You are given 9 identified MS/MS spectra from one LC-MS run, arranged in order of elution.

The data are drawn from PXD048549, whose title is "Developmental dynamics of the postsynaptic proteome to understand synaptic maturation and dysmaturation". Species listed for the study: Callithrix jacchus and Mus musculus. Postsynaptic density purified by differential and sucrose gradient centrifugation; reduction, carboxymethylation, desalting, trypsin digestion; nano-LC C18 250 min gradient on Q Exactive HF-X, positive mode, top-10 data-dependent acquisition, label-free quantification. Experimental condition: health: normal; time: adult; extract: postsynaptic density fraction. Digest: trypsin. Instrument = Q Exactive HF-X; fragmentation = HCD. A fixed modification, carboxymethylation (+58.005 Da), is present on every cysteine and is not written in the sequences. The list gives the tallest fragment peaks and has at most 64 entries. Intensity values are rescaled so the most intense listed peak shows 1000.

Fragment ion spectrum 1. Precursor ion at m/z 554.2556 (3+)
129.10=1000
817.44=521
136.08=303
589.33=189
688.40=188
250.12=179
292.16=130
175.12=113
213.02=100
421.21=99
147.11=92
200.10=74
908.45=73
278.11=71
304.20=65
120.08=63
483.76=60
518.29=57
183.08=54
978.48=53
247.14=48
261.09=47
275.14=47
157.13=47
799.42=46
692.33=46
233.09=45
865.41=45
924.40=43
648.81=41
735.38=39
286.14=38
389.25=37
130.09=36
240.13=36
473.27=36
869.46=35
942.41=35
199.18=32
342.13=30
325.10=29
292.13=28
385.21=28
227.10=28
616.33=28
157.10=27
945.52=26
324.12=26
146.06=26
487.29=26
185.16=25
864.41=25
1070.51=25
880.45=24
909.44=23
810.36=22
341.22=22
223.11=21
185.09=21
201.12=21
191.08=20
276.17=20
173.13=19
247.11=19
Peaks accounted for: {"imm(F)": 120.08, "y1-H2O": 129.10, "y1-NH3": 130.09, "imm(Y)": 136.08, "y1": 147.11, "a2": 250.12, "b2-NH3": 261.09, "b2": 278.11, "y10++": 648.81, "y11++": 692.33, "y6-NH3": 810.36, "y7-H2O": 924.40, "y7": 942.41, "y8": 1070.51}
Best candidate: NYSPEKDFEEM[+15.9949]KK, probable, 90%
Chemical formula: C72H109N17O26S; Monoisotopic mass: 1659.7450 Da; Error: -0.0 ppm; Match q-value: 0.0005

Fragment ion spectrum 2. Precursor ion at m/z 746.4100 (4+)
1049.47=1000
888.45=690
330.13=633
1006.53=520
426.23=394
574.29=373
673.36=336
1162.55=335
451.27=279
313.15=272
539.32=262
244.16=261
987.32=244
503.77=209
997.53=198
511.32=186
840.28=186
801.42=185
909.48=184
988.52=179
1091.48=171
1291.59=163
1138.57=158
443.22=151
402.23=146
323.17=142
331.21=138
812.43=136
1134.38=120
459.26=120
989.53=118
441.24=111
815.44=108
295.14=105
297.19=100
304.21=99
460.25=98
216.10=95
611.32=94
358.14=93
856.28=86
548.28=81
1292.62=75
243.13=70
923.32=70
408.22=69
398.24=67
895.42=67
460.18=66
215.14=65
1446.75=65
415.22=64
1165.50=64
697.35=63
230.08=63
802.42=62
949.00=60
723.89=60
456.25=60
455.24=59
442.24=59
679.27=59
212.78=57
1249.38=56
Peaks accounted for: {"internal GSA": 216.10, "internal PSQ-H2O": 295.14, "internal PAK": 297.19, "internal PSQ": 313.15, "internal PPQ": 323.17, "a4": 398.24, "b4-H2O": 408.22, "b4": 426.23, "y5-H2O": 441.24, "internal PGPAK": 451.27, "y9++": 455.24, "y5": 459.26, "y10++": 503.77, "a5": 511.32, "b5": 539.32, "internal PPPQQ": 548.28, "y15++": 723.89, "y8": 812.43, "y25+++": 815.44, "y9": 909.48, "y19++": 949.00, "y10-H2O": 988.52, "y20++": 997.53, "y10": 1006.53}
Best candidate: LPSQLPGPAKPPPQQPGSAKPPPQQPGSAK, probable, 90%
Chemical formula: C134H216N38O39; Monoisotopic mass: 2981.6087 Da; Error: +0.7 ppm; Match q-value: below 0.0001
Apparently also in the isolation window: AEELCSQVNEGVR/2 at m/z 746.34, with b3 330.13, y3 331.21, b4 443.22, y4 460.25, y5 574.29, y6 673.36, y7 801.42, y8 888.45, y9 1049.47, y10 1162.55, y11 1291.59

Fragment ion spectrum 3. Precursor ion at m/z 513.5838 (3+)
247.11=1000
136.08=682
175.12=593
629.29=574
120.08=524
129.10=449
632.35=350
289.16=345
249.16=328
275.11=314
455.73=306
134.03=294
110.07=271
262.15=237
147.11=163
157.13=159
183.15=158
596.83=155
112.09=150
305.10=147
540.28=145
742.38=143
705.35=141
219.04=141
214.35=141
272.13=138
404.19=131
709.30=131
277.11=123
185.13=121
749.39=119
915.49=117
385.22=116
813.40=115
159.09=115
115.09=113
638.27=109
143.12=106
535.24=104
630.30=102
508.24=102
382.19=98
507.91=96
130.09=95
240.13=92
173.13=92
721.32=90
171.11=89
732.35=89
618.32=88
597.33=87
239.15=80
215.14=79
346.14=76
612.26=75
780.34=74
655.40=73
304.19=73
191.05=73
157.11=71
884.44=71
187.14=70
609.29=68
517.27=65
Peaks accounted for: {"imm(R-NH3)": 112.09, "imm(Y)": 136.08, "y1-H2O": 157.11, "y1": 175.12, "b3": 385.22, "y7++": 455.73, "p-NH3+++": 507.91, "p-NH3+++ isotope": 508.24, "b5-NH3": 612.26, "b5": 629.29, "y4-NH3": 638.27, "y5-NH3": 709.30, "b6": 742.38, "y6-NH3": 780.34, "b7": 813.40, "b8": 884.44}
Best candidate: RLDEDLAAYCRR, confident, 99%
Chemical formula: C63H103N21O22S; Monoisotopic mass: 1537.7307 Da; Error: -0.7 ppm; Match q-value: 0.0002

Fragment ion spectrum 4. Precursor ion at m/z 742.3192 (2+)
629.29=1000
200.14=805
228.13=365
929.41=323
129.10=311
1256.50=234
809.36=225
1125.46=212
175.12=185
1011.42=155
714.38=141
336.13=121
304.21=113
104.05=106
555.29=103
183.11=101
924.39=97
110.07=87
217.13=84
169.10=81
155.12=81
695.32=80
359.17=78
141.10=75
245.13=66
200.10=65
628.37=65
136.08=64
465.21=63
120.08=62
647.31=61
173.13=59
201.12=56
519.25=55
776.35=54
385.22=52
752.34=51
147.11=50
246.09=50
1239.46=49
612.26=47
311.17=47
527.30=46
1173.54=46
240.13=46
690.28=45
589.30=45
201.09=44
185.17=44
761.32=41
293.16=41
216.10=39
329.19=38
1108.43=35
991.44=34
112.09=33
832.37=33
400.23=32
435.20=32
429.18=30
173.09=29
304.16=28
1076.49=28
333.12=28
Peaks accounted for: {"imm(M)": 104.05, "imm(R-NH3)": 112.09, "imm(Y)": 136.08, "y1": 175.12, "a2": 200.14, "b2": 228.13, "internal MN": 246.09, "internal MNS": 333.12, "y2": 336.13, "b3": 359.17, "y3": 435.20, "y5": 695.32, "y6": 752.34, "y7": 809.36, "y8": 924.39, "y9": 1011.42, "y10-NH3": 1108.43, "y10": 1125.46, "y11": 1256.50}
Best candidate: NIMNSDGGPYVCR, confident, 99%
Chemical formula: C60H94N18O22S2; Monoisotopic mass: 1482.6231 Da; Error: +0.5 ppm; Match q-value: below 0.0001

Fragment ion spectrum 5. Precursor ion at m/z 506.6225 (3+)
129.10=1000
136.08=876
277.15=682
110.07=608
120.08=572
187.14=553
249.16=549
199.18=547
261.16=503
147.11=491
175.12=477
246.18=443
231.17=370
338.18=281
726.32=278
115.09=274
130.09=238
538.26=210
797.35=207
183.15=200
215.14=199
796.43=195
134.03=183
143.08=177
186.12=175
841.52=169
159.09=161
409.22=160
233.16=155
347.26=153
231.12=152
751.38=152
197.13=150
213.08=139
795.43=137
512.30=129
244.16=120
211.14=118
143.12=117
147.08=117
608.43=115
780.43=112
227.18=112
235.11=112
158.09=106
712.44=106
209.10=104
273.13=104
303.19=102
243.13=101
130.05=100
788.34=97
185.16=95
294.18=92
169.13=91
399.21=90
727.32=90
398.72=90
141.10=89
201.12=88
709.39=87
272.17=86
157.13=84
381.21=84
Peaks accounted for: {"imm(F)": 120.08, "y1-NH3": 158.09, "y1": 175.12, "y3": 409.22, "y4": 538.26, "b5": 608.43, "y6": 726.32, "y7": 797.35}
Best candidate: IKRPIIAGMEFSR, probable, 90%
Chemical formula: C68H116N20O17S; Monoisotopic mass: 1516.8548 Da; Error: -6.0 ppm; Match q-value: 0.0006

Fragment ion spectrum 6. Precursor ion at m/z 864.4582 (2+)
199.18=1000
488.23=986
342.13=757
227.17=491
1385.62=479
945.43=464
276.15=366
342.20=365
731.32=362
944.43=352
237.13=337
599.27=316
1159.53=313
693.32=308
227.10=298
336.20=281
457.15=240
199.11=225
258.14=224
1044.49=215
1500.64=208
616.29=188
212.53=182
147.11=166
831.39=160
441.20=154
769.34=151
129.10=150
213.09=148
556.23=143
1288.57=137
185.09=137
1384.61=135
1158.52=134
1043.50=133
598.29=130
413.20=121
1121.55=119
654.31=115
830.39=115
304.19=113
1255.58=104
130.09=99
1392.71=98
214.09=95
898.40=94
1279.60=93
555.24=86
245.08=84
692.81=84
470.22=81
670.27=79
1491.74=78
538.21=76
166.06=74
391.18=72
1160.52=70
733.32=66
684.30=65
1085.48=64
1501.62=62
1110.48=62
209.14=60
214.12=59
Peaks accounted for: {"y1-H2O": 129.10, "y1-NH3": 130.09, "y1": 147.11, "a2": 209.14, "b2": 237.13, "b3": 336.20, "y10": 1121.55, "y13": 1392.71}
Best candidate: VHVIGTPCSTQISSLK, probable, 90%
Chemical formula: C74H126N20O25S; Monoisotopic mass: 1726.8924 Da; Error: +5.5 ppm; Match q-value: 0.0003
Apparently also in the isolation window: LLDPEDVNVDQPDEK/2 at m/z 863.41, with b2 227.17, y2 276.15, b3 342.20, y3 391.18, y4 488.23, y5 616.29, y6 731.32, y7 830.39, y8 944.43, y9 1043.50, y10 1158.52

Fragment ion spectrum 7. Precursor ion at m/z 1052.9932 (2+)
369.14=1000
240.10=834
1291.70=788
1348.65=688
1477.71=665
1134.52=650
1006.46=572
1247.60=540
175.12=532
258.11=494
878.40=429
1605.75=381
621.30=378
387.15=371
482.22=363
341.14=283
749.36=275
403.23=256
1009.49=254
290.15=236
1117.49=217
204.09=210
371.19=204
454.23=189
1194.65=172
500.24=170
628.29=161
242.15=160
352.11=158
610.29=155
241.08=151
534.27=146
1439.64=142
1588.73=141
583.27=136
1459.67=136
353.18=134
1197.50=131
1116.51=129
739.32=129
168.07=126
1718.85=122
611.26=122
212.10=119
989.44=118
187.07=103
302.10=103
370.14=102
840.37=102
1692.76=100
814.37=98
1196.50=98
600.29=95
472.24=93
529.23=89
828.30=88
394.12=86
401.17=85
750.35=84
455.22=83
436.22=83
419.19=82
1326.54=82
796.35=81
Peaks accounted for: {"y1": 175.12, "b2-H2O": 240.10, "b2-NH3": 241.08, "internal LQ": 242.15, "b2": 258.11, "y2": 290.15, "internal QEL-H2O": 353.18, "b3-H2O": 369.14, "internal QEL": 371.19, "b3": 387.15, "y3": 403.23, "b4-H2O": 482.22, "b4": 500.24, "y4": 534.27, "b5-H2O": 610.29, "b5-NH3": 611.26, "y5": 621.30, "b5": 628.29, "b6-H2O": 739.32, "y6": 749.36, "b7-H2O": 840.37, "y7": 878.40, "y8-NH3": 989.44, "y8": 1006.46, "y9-H2O": 1116.51, "y9-NH3": 1117.49, "y9": 1134.52, "y10": 1247.60, "y11": 1348.65, "y13-NH3": 1588.73, "y13": 1605.75, "y14": 1718.85}
Best candidate: EQELQETLQQEQSMLDR, confident, 99%
Chemical formula: C85H141N25O35S; Monoisotopic mass: 2103.9743 Da; Error: -1.1 ppm; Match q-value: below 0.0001

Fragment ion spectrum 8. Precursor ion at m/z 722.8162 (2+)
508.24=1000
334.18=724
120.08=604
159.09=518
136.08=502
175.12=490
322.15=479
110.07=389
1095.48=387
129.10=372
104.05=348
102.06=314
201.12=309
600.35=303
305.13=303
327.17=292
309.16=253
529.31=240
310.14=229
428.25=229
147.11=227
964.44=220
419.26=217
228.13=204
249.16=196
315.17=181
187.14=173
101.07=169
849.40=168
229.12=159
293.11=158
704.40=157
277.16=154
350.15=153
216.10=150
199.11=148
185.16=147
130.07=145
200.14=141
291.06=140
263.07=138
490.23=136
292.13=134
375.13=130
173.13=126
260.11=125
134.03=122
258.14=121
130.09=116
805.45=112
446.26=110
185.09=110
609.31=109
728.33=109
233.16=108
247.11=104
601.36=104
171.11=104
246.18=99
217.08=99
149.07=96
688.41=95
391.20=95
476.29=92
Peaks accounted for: {"imm(E)": 102.06, "imm(M)": 104.05, "imm(Y)": 136.08, "imm(W)": 159.09, "y1": 175.12, "a2": 322.15, "b2": 350.15, "y5": 601.36, "y7": 849.40, "y8": 964.44, "y9": 1095.48}
Best candidate: WYMDCSAELIR, confident, 99%
Chemical formula: C63H93N15O20S2; Monoisotopic mass: 1443.6163 Da; Error: +1.1 ppm; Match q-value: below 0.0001

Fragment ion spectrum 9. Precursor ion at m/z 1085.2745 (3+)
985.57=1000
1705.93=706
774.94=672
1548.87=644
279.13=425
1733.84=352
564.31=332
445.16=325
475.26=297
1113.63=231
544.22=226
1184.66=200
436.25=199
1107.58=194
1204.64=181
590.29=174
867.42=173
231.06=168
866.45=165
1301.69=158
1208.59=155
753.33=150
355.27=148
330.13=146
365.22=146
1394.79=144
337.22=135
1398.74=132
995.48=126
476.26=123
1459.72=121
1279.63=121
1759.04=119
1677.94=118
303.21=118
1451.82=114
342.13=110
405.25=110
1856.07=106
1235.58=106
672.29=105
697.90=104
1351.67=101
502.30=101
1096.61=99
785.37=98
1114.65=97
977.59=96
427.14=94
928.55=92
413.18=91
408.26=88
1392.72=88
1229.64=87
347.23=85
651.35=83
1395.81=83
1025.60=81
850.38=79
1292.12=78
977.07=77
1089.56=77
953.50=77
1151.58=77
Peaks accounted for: {"y3": 347.23, "b3": 355.27, "internal PLPG": 365.22, "internal PPPL": 405.25, "internal PWE": 413.18, "y9-NH3++": 436.25, "internal PPPPL": 502.30, "internal PGPLAQ": 564.31, "b12++": 651.35, "y14++": 697.90, "y16++": 774.94, "b8": 953.50, "y20++": 977.07, "y10": 985.57, "y21++": 1025.60, "b10-H2O": 1089.56, "y11-NH3": 1096.61, "b10": 1107.58, "y11": 1113.63, "y12": 1184.66, "b11": 1204.64, "b12": 1301.69, "y14": 1394.79, "b13": 1398.74, "y15": 1451.82, "y16": 1548.87, "a16": 1677.94, "b16": 1705.93, "y19": 1856.07}
Best candidate: KLLPWEEGPGPPPPPLPGPLAQPQASALATVK, probable, 90%
Chemical formula: C153H241N37O41; Monoisotopic mass: 3252.7911 Da; Error: +3.3 ppm; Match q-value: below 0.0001